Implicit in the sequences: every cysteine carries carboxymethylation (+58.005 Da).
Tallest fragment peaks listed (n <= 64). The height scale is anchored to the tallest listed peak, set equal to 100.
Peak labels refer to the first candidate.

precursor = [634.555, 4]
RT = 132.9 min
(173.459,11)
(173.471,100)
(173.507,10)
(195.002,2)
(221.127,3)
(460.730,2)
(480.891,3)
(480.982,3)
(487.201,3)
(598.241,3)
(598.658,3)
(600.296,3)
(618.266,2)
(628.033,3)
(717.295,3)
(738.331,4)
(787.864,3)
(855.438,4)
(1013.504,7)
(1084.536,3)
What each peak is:
487.201	b4
600.296	b5
738.331	y13^2
787.864	y14^2
855.438	y7
1013.504	y9
1084.536	y10
Interpretation: IEDELITFVCETASATCPLVHK, good, 90%
Chemical formula: C110H175N25O39S2
Calculated mass: 2534.1920 Da
Share of listed intensity explained: 15%
Backbone bonds with an ion: 7 of 21
Precursor neutral mass: 2534.191 Da
Order taken from the database: I1-E4, I6-F8, C10-T12, S14-A15, T16-K22

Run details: The material is from Sus scrofa. The sample: material: vocal fold; treatment: decellularized. Peptides were generated by digestion with trypsin. Spectra were acquired on Orbitrap Fusion.